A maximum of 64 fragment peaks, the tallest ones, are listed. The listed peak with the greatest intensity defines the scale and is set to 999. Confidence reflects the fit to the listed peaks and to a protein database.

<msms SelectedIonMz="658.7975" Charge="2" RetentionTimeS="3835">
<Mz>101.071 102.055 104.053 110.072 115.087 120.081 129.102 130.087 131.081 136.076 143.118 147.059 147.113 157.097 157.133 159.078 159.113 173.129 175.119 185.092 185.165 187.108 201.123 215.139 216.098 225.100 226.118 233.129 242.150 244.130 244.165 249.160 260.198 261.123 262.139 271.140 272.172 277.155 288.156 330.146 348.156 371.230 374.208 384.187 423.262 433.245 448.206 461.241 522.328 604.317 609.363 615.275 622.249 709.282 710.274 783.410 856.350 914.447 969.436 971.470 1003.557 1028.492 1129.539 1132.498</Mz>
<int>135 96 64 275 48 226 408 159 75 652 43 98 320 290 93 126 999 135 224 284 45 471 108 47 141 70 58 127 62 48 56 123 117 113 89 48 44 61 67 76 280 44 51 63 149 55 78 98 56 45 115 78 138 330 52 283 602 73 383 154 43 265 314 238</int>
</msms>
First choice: SPYLFSC(pam)GEDK, 0.90
Chemical formula: C58H85N13O20S | Monoisotopic mass: 1315.5755 Da | Error: +3.8 ppm | Protein: Pleiotropic regulator 1 (PLRG1, O43660) | Position in protein: 258-268 | Residues whose order the peaks leave open: G8-E9
Matched peaks: 102.06 is immonium E, 120.08 is immonium F, 129.10 is y1-H2O, 130.09 is y1-NH3, 136.08 is immonium Y, 147.11 is y1, 157.10 is a2, 185.09 is b2, 233.13 is int(PY-CO), 244.13 is y2-H2O, 249.16 is int(YL-CO), 261.12 is int(PY), 262.14 is y2, 277.16 is int(YL), 330.15 is b3-H2O, 348.16 is b3, 374.21 is int(PYL), 433.25 is a4, 448.21 is y4, 461.24 is b4, 615.28 is y10²⁺, 622.25 is y5, 709.28 is y6, 856.35 is y7, 969.44 is y8, 1132.50 is y9

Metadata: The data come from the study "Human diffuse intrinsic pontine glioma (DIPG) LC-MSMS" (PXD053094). Sample organism: Homo sapiens. Experimental condition: material: anti-Flag immunoprecipitate from whole-cell lysate; extract: Flag affinity pull-down, SDS-PAGE gel bands. The digest was prepared with trypsin. Fragmentation was carried out by HCD, with Q Exactive HF as the instrument.